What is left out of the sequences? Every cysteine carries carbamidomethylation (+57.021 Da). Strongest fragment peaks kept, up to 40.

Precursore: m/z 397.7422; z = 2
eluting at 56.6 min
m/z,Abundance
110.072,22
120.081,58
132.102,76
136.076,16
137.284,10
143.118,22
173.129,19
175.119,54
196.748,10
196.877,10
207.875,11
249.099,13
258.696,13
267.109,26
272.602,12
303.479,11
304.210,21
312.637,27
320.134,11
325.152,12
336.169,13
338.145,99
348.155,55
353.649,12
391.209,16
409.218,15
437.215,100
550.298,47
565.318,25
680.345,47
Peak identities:
y1	132.10
b2	267.11
b3	338.15
b4	437.22
b5	550.30
b2-H2O	249.10
b3-H2O	320.13
a4	409.22
immonium H	110.07
Peptide call: EHAVIIL [good, 95%]
Modifications: none; Chemical formula: C37H63N9O10; Monoisotopic mass: 793.4698 Da; Precursor error: +0.1 ppm; Intensity explained: 46%; Cleavages seen: 5 of 6; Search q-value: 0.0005; Protein's organism: Homo sapiens; Neutral mass: 793.470 Da; Order not shown by the fragments: E1-H2

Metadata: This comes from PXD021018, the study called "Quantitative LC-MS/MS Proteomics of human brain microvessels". The specimen is from Homo sapiens. Sample conditions: material: brain microvessels; extract: tryptic peptides (FASP). The proteins underwent trypsin digestion. Spectra were acquired by HCD fragmentation; the instrument was Q Exactive HF.